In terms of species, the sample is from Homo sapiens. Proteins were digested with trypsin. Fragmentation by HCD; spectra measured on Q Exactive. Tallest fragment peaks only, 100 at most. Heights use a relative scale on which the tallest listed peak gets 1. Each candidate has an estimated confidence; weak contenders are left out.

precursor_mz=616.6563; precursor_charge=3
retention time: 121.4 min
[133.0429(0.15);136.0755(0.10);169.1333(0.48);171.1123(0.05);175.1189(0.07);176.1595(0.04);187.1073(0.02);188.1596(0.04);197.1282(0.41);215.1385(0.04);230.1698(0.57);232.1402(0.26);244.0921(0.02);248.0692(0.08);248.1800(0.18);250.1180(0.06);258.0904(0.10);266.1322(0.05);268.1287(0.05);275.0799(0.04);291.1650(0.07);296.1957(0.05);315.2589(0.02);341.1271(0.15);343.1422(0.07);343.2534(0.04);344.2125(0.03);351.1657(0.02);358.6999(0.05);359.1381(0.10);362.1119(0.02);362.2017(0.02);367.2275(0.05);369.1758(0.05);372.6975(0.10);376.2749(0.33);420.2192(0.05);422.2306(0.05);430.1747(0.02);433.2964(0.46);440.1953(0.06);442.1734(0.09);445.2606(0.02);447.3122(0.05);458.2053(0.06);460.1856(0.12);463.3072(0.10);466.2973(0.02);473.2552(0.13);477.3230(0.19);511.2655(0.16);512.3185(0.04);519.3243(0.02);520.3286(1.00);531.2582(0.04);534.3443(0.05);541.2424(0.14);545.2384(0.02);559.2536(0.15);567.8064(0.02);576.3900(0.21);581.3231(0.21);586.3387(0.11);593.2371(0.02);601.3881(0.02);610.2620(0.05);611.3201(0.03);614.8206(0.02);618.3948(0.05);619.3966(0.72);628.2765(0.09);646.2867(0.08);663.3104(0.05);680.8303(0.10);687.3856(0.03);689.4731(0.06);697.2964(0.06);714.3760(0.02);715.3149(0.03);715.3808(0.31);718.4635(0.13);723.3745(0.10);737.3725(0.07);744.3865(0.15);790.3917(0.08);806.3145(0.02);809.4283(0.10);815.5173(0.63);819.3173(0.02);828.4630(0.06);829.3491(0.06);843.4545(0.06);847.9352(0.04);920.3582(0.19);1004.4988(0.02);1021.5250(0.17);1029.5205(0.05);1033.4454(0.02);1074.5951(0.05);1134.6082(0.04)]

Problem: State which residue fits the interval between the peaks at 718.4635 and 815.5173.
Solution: Gap 97.0538: proline (P), residue mass 97.0528.

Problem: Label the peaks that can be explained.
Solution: 520.3286: y3+, 619.3966: y4+, 815.5173: y6+, 230.1698: tag ion, 433.2964: y2+, 376.2749: y1+, 920.3582: b8+, 559.2536: b5+, 341.1271: b3-H2O+, 133.0429: immonium C(cam), 541.2424: b5-H2O+, 718.4635: y5+, 460.1856: b4+, 359.1381: b3+, 442.1734: b4-H2O+, 628.2765: b6-H2O+, 646.2867: b6+, 458.2053: internal-PC(cam)TV, 296.1957: internal-PVV, 171.1123: a2+, 531.2582: a5+, 545.2384: internal-PC(cam)TVS, 601.3881: y4-H2O+, 806.3145: b7+, 362.1119: internal-SC(cam)N, 1033.4454: b9+

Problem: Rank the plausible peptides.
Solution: TPC(cam)TVSC(cam)NIPVVSGK(tmt) (99%)

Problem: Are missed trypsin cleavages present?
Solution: Count: 0.

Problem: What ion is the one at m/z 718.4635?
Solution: The peak at m/z 718.4635 is assigned to y5+, which represents the last 5 residues (VVSGK), charge 1+.

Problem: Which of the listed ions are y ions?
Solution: y1, y2, y3, y4, y5 and y6.